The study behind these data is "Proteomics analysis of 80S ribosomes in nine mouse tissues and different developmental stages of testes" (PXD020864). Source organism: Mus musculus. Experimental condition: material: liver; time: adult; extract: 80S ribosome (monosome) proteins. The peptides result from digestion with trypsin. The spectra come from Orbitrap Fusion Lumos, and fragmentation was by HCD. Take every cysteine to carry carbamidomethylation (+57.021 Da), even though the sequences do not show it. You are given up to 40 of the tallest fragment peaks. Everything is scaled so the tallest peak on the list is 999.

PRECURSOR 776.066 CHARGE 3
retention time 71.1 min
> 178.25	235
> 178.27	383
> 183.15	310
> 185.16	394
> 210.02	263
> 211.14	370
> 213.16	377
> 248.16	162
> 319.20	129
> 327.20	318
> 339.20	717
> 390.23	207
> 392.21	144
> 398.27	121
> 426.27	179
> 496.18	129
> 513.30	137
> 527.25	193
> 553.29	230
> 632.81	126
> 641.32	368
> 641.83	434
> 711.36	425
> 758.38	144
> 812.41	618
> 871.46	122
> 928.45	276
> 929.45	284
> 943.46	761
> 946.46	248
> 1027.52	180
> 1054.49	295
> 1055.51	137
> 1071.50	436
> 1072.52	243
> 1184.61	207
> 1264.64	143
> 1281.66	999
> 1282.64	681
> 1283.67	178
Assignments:
248.16: y2
319.20: y3
390.23: y4
553.29: y5
711.36: y7
812.41: y8
943.46: y9
1071.50: y10
1184.61: y11
1281.66: y12
641.32: y12++
213.16: b2
327.20: b3
426.27: b4
513.30: b5
946.46: b10
1054.49: y10-NH3
527.25: y10-H2O++
1264.64: y12-NH3
632.81: y12-NH3++
928.45: b10-H2O
929.45: b10-NH3
1027.52: b11-H2O
185.16: a2
398.27: a4
183.15: internal PL-CO
211.14: internal PL
339.20: internal PLQ
641.83: y12++ iso1
Best hit: LVNVSSMGGTVPLQMTSAYAATK
Confidence in the match: 99%
PTMs: none
Theoretical neutral mass: 2325.1709 Da
Bonds covered: 15 of 22
Species: Mus musculus
Observed mass: 2325.176 Da
Stretches of unproven order: L1-V2, S6-T10, S17-A18, T22-K23